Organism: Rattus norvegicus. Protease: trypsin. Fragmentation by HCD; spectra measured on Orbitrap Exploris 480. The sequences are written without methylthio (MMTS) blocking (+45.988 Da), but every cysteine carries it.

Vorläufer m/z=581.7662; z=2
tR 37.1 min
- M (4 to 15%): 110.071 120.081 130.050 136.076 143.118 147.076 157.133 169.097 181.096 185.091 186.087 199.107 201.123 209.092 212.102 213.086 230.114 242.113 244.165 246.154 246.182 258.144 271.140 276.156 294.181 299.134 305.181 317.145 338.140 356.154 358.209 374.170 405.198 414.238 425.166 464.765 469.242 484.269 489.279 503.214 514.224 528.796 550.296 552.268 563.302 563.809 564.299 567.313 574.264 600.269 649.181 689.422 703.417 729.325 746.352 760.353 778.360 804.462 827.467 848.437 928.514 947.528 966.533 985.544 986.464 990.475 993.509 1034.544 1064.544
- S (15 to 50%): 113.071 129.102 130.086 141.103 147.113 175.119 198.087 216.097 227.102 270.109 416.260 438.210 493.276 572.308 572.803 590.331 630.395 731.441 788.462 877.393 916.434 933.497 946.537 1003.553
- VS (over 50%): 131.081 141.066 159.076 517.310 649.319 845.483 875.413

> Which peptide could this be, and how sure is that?
GTEPEPFEEK
Posterior probability: 99%

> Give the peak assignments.
y5 at 649.319, y7 at 875.413, b2 at 159.076, a2 at 131.081, b2-H2O at 141.066, y7²⁺ at 438.210, y1 at 147.113, y1-H2O at 129.102, b3-H2O at 270.109, y1-NH3 at 130.086, int(EPF) at 374.170, int(EPFE) at 503.214, F immonium at 120.081, y2 at 276.156, y6-H2O at 760.353, y6 at 778.360, y2-H2O at 258.144, y3 at 405.198, y4 at 552.268, int(PEPFE) at 600.269

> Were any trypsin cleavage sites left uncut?
There are none.

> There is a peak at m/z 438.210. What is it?
The ion at m/z 438.210 is y7²⁺, corresponding to the last 7 residues (PEPFEEK), charge 2+.